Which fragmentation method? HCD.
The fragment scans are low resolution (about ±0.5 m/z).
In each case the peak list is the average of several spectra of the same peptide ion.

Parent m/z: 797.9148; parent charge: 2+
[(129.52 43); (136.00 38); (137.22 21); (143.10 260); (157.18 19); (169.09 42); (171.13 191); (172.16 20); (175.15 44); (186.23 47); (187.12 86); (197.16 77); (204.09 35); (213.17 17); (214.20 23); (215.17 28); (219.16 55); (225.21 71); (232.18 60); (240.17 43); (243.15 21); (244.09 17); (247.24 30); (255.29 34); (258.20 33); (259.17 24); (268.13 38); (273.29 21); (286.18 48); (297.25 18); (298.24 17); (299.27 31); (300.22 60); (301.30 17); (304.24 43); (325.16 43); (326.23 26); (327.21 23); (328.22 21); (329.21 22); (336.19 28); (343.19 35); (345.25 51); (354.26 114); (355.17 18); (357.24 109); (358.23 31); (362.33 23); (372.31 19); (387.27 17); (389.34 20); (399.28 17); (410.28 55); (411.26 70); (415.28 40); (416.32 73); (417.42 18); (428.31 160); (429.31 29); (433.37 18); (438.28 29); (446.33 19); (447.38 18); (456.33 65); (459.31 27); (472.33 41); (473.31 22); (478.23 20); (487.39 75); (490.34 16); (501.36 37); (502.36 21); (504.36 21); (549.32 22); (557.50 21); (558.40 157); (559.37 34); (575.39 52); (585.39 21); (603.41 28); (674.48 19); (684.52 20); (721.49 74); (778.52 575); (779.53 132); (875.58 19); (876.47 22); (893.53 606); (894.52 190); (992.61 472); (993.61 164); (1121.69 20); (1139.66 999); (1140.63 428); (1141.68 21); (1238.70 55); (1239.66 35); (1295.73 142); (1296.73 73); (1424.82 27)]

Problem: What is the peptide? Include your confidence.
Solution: GLEGVFVDGYAAALGR
Reliability: very strong, 99%

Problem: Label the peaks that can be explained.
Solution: 1139.66 is y11, 893.53 is y9, 778.52 is y8, 992.61 is y10, 1140.63 is y11 M+1, 143.10 is a2, 171.13 is b2, 894.52 is y9 M+1, 993.61 is y10 M+1, 428.31 is a5, 558.40 is y6, 1295.73 is y13, 779.53 is y8 M+1, 357.24 is b4, 487.39 is y5, 721.49 is y7, 416.32 is y4, 1296.73 is y13 M+1, 456.33 is b5, 232.18 is y2, 300.22 is b3, 1238.70 is y12, 575.39 is a6, 345.25 is y3, 175.15 is y1, 1239.66 is y12 M+1, 559.37 is y6 M+1, 358.23 is b4 M+1, 438.28 is b5-18, 215.17 is y2-17, 603.41 is b6, 1424.82 is y14, 214.20 is y2-18, 329.21 is a4, 876.47 is y9-17, 585.39 is b6-18, 684.52 is b7-18, 1121.69 is y11-18, 157.18 is y1-18, 417.42 is y4 M+1

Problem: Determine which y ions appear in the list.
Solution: y1, y2, y3, y4, y5, y6, y7, y8, y9, y10, y11, y12, y13 and y14.

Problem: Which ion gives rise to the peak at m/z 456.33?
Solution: Identity of m/z 456.33: b5 - the first 5 residues (GLEGV), charge 1+.